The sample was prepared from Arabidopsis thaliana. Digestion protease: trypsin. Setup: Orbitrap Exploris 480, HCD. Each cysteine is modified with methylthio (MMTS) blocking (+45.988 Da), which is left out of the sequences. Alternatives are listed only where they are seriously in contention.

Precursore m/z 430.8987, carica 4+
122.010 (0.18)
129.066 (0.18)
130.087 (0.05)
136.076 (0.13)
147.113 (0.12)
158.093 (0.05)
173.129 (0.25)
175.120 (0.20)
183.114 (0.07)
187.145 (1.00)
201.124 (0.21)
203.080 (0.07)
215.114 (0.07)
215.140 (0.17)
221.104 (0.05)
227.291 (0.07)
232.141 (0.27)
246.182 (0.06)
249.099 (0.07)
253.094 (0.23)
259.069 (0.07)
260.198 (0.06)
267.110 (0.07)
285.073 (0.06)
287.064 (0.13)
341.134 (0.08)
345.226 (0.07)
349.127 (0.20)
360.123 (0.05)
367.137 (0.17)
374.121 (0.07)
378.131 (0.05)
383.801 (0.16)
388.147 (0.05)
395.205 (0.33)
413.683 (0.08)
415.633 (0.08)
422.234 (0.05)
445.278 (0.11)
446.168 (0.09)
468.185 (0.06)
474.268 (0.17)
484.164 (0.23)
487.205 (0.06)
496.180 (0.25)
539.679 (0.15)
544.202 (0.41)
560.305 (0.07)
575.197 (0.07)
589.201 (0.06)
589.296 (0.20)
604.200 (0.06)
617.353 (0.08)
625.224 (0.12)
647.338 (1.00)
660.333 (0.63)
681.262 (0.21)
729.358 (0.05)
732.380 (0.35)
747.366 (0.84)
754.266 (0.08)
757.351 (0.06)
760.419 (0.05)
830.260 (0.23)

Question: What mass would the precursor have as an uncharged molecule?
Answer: In daltons, 1719.566, from (m/z − 1.00728) × 4.

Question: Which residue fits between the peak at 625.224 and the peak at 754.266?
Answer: The two peaks differ by 129.042; this matches glutamate (E), residue mass 129.043.

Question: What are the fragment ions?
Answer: 175.120 = y1+ +R | 232.141 = y2+ +G | 395.205 = y3+ +Y | 544.202 = y4+ +C | 681.262 = y5+ +H | 341.134 = y5++ | 830.260 = y6+ +C | 415.633 = y6++ | 484.164 = y7++ +H | 253.094 = b2+ +HD | 367.137 = b3+ +N | 496.180 = b4+ +E | 625.224 = b5+ +E | 754.266 = b6+ +E | 446.168 = b7++ +H | 589.201 = b9++ +CH | 158.093 = y1-NH3+ | 215.114 = y2-NH3+ | 539.679 = y8-H2O++ | 604.200 = y9-H2O++ | 349.127 = b3-H2O+ | 468.185 = a4+ | 136.076 = Y immonium

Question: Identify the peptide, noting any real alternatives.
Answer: HDNEEEHCHCYGR
Estimated probability: 99%
Alternative assignments: none close

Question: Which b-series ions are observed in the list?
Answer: b2, b3, b4, b5, b6, b7 and b9.

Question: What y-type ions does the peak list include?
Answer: y1, y2, y3, y4, y5, y6 and y7.